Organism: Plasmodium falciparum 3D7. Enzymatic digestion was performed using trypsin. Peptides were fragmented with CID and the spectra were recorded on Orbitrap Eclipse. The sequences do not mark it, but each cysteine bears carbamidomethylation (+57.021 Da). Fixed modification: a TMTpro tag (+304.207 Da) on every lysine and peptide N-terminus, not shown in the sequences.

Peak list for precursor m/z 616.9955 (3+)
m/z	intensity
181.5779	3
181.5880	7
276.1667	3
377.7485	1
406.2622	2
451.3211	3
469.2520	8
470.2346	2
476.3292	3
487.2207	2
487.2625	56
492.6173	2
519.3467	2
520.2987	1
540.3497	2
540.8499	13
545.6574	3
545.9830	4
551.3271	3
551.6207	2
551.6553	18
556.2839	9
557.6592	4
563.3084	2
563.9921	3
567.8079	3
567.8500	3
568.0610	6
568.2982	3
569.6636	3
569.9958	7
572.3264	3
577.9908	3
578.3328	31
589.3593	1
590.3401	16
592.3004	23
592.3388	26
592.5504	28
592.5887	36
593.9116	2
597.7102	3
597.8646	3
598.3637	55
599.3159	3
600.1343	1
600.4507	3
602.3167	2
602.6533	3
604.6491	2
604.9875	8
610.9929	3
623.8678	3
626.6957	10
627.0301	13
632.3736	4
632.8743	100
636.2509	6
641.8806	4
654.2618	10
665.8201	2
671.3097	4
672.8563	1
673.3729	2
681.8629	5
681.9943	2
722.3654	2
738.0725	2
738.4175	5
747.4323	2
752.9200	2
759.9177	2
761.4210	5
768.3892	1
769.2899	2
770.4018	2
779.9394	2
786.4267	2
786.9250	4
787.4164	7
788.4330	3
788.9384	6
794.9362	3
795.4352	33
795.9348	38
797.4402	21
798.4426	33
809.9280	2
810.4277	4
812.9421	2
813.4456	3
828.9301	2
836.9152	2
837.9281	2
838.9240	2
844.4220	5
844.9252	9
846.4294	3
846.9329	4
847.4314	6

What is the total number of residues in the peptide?
10 residues in total.

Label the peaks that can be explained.
- y2, 276.1667
- y4, 487.2625
- y5, 654.2618
- y6, 769.2899
- y8^2+, 665.8201
- y9^2+, 722.3654
- b1, 406.2622
- b2, 519.3467
- b3^2+, 476.3292
- b4^2+, 540.8499
- b5^2+, 598.3637
- b6^2+, 681.8629
- b8^2+, 787.4164
- b9^2+, 837.9281
- y4-H2O, 469.2520
- y4-NH3, 470.2346
- y5-H3PO4, 556.2839
- y5-H2O, 636.2509
- y6-H3PO4, 671.3097
- y9-H3PO4^2+, 673.3729
- b5-H2O^2+, 589.3593
- b6-H3PO4^2+, 632.8743
- b6-H2O^2+, 672.8563
- b8-H3PO4^2+, 738.4175
- b9-H3PO4^2+, 788.9384
- b9-H2O^2+, 828.9301
- p-H2O^3+, 610.9929

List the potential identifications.
TIKEDS[+79.9663]PNTR, probability 99%

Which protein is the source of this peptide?
FHA domain-containing protein (PF3D7_1419000, Q8ILR0), residues 653 to 662.

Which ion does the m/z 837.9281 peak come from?
Identity of m/z 837.9281: b9^2+ - the first 9 residues (TIKEDSPNT), charge 2+.